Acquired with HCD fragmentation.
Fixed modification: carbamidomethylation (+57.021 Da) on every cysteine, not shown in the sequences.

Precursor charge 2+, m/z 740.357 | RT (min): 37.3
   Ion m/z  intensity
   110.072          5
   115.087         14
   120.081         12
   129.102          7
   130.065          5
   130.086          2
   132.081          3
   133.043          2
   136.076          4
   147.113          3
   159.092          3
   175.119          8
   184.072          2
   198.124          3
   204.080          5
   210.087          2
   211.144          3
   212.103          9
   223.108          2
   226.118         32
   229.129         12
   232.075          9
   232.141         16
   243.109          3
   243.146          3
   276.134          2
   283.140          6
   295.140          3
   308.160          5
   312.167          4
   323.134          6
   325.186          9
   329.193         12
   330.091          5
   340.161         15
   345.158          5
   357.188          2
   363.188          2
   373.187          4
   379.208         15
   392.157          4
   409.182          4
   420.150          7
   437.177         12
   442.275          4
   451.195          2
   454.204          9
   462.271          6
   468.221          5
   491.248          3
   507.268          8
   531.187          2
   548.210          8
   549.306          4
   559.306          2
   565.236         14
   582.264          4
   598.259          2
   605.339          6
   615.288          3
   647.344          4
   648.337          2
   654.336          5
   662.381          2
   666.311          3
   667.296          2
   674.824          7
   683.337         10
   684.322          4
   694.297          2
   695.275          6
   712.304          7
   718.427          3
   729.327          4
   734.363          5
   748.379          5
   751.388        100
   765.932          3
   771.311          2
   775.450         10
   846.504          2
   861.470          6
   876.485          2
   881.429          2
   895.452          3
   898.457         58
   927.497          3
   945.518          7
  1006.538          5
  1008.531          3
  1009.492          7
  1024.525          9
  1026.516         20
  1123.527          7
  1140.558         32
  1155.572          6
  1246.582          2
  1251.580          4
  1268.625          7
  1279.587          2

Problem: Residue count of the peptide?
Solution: A total of 13 residues.

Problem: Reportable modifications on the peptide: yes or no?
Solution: Nope.

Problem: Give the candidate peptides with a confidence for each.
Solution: GGPQNQFPFQFGR
Estimated confidence: confident
Alternative assignments: none

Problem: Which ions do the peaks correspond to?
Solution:
m/z 120.08: Imm-F
m/z 175.12: y1
m/z 198.12: PQ-CO internal
m/z 212.10: b3
m/z 226.12: PQ internal
m/z 232.14: y2
m/z 243.11: QN internal
m/z 276.13: QF internal
m/z 283.14: GPQ internal
m/z 312.17: a4
m/z 323.13: b4-NH3
m/z 340.16: b4
m/z 373.19: QFP internal
m/z 379.21: y3
m/z 437.18: b5-NH3
m/z 454.20: b5
m/z 468.22: PQNQ internal
m/z 507.27: y4
m/z 565.24: b6-NH3
m/z 582.26: b6
m/z 615.29: PQNQF internal
m/z 654.34: y5
m/z 674.82: y11-NH3^2+
m/z 683.34: y11^2+
m/z 712.30: b7-NH3
m/z 729.33: b7
m/z 734.36: y6-NH3
m/z 751.39: y6
m/z 881.43: y7-NH3
m/z 898.46: y7
m/z 1009.49: y8-NH3
m/z 1026.52: y8
m/z 1123.53: y9-NH3
m/z 1140.56: y9
m/z 1251.58: y10-NH3
m/z 1268.63: y10
Likely interfering peptide: CALQCAILSPAFK/2 at m/z 739.88, with y1 147.11, b2 232.08, b3 345.16, y4 462.27, y5 549.31, y8 846.50, y9 1006.54